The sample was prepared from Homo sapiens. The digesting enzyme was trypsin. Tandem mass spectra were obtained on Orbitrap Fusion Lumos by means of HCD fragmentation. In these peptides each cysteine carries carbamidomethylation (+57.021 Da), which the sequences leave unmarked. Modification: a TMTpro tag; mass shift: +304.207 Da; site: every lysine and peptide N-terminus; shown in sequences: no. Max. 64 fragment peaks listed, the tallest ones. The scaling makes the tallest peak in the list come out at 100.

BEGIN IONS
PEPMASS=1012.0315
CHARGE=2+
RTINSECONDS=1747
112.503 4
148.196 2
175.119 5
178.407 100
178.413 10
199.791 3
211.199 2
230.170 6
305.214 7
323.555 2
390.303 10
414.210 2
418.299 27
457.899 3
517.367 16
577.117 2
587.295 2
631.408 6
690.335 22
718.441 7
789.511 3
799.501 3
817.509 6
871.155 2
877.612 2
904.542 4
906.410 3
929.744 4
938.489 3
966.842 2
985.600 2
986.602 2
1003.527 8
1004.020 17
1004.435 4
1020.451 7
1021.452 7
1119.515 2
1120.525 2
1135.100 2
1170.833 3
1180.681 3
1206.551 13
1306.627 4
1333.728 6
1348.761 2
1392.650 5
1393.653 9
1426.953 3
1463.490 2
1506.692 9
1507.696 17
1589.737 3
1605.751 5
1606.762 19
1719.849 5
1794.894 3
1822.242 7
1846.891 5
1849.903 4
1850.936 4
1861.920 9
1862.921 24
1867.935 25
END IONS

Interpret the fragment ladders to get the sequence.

The neutral mass calculated from the precursor m/z 1012.0315 and charge 2+ is 2022.048 Da.

Start at 19.018 (water plus a proton) and follow the y series from the C-terminus:
y1 175.119: +156.101 = R
y ion 690.335: +515.216 = a gap, left open
y ion 906.410: +216.075 = a gap that fits D + T, or E + S (order open)
y ion 1020.451: +114.041 = N
y ion 1119.515: +99.064 = V
y ion 1206.551: +87.036 = S
y ion 1392.650: +186.099 = a gap that fits W, or S + V (order open)
y ion 1506.692: +114.042 = N
y ion 1605.751: +99.059 = V
Beyond the last y ion, up to the whole peptide (MH+): 417.30 = L/I with the terminal +304.21

b ions: N-terminus first, starting mass one proton (1.007):
b1 418.299: +417.292 = L/I with the terminal +304.21
b2 517.367: +99.068 = V
b3 631.408: +114.041 = N
b4 718.441: +87.033 = S
b5 817.509: +99.068 = V
b6 904.542: +87.033 = S
b ion 1333.728: +429.186 = a gap, left open

Combined: LVNSVSVN<gap 216.075><gap 515.216>R. These steps give only the mass of each gap. I and L are not distinguished.

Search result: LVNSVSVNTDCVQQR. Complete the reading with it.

TD accounts for the 216.075 gap (calc. 216.075).
C(cam)VQQ accounts for the 515.216 gap (calc. 515.216).
Whole peptide: calculated 2022.049 Da, measured 2022.048.

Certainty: high, 99%
Peak identities: 175.119 y1 | 690.335 y5 | 906.410 y7 | 1020.451 y8 | 1119.515 y9 | 1206.551 y10 | 1392.650 y12 | 1506.692 y13 | 1605.751 y14 | 418.299 b1 | 517.367 b2 | 631.408 b3 | 718.441 b4 | 817.509 b5 | 904.542 b6 | 1333.728 b10 | 414.210 y3-17 | 799.501 b5-18 | 985.600 b7-18 | 390.303 a1 | 789.511 a5 | 305.214 cleaved tag | 986.602 b7-18 13C | 1021.452 y8 13C | 1120.525 y9 13C